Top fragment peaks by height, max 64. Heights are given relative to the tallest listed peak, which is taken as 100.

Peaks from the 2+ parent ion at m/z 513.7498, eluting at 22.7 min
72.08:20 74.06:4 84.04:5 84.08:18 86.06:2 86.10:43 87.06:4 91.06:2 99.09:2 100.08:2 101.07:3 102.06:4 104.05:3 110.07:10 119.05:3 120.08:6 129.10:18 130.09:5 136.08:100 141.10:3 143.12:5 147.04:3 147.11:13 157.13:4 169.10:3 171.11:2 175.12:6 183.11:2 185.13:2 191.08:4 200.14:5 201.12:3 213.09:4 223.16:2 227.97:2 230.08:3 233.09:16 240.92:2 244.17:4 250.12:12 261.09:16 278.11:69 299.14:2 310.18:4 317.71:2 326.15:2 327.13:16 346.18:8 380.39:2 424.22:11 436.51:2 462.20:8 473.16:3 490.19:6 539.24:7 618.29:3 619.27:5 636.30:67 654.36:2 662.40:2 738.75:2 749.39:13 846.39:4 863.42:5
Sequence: YNIPDNYK (prob. 99%)
Modified residues: none
Elemental formula: C47H67N11O15
Mass error: +3.1 ppm
Bonds covered: 7 of 7
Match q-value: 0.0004
Protein match: Nitroreductase family protein (ANACAC_00988, B0MBG7)
Species: Anaerostipes caccae
Fragment assignments:
136.08: immonium Y
278.11: b2
636.30: y5
86.10: immonium L/I
129.10: y1-18
84.08: immonium K-17
327.13: internal PDN
261.09: b2-17
749.39: y6
147.11: y1
250.12: a2
424.22: y3
539.24: y4
490.19: internal PDNY
863.42: y7
619.27: y5-17
130.09: y1-17
310.18: y2
87.06: immonium N
213.09: internal PD
618.29: y5-18
230.08: internal DN

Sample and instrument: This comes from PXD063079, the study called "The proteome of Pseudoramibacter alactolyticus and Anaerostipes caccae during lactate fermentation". The study covers Anaerostipes caccae and Pseudoramibacter alactolyticus. Conditions of this sample: material: cells; time: mid-exponential phase. Digested with trypsin. The mass spectrometer used was Q Exactive, with HCD as the fragmentation method.